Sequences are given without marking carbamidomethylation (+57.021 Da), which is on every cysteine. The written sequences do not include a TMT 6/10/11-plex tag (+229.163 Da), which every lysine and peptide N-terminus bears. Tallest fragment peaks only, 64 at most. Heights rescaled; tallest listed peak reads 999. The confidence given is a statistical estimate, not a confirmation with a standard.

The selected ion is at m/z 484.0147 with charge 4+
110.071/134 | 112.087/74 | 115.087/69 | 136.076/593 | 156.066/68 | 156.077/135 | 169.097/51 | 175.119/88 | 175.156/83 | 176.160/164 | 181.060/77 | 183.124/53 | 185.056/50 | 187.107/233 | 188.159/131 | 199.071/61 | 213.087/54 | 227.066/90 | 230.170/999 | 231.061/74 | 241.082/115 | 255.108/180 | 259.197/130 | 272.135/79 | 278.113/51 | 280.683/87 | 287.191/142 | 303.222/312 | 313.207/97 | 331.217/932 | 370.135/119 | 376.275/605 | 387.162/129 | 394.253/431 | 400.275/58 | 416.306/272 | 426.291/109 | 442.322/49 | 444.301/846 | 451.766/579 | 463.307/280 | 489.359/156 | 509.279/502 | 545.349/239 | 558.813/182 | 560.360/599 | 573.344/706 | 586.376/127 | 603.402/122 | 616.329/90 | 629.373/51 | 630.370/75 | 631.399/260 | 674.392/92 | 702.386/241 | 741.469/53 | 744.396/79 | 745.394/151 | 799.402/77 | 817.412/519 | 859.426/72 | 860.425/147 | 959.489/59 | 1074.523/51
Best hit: TLEEDVDDRAPSK (confident, 99%)
Mods: only the fixed ones; Chemical formula: C76[13C]8H139N19[15N]2O30; Calculated mass: 1932.0206 Da; Precursor mass error: +4.7 ppm; Matched intensity: 69%; Bonds covered: 12 of 12; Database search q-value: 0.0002; Protein match: Nucleolar GTP-binding protein 2 (GNL2, Q13823); Organism: Homo sapiens; Observed mass: 1932.030 Da; Residues whose order the peaks leave open: none
Peak assignments: 376.275 (y1) | 463.307 (y2) | 560.360 (y3) | 280.683 (y3^2) | 631.399 (y4) | 394.253 (y5^2) | 451.766 (y6^2) | 509.279 (y7^2) | 558.813 (y8^2) | 616.329 (y9^2) | 331.217 (b1) | 444.301 (b2) | 573.344 (b3) | 702.386 (b4) | 817.412 (b5) | 426.291 (b2-18) | 799.402 (b5-18) | 303.222 (a1) | 416.306 (a2) | 545.349 (a3) | 674.392 (a4) | 169.097 (internal AP) | 231.061 (internal DD) | 272.135 (internal DR) | 387.162 (internal DDR) | 112.087 (Imm-R-17) | 230.170 (whole tag)

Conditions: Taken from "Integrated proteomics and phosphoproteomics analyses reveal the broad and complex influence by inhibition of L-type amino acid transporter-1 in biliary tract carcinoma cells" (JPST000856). The sample is from Homo sapiens. Conditions of this sample: strain: KKU-213; material: biliary tract cancer cells; extract: whole proteome. For digestion, trypsin was used. MS instrument: Q Exactive.